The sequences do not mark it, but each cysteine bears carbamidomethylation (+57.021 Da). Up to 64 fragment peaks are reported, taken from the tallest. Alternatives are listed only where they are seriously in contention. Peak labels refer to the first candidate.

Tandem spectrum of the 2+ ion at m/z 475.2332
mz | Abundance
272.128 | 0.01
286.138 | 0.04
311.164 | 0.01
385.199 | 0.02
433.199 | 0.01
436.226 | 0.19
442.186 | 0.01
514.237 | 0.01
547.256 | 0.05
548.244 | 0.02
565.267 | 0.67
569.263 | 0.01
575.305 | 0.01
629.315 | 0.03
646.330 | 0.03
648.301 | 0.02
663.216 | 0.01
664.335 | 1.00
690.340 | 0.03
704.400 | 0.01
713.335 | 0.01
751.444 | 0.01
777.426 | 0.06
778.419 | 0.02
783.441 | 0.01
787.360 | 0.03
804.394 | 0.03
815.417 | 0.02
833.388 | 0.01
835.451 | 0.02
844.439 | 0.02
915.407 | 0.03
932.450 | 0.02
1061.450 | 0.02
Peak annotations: 436.226 is y3 +FNR | 565.267 is y4 +E | 664.335 is y5 +V | 286.138 is b3 +DGL | 547.256 is y4-H2O | 548.244 is y4-NH3 | 646.330 is y5-H2O
Peptide matches:
- DGLVEFNR (99%)
Mods: none
Calculated monoisotopic mass: 948.4665 Da
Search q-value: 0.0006
Species: Periconia digitata
Precursor neutral mass: 948.452 Da
Residues the ladder does not order: D1-L3, F6-R8

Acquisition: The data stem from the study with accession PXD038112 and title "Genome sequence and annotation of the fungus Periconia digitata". Source organism: Periconia digitata. Conditions of this sample: strain: Y3 (CNCM I-4278); material: mycelium. Cleaved with trypsin. Spectra were acquired on timsTOF Pro.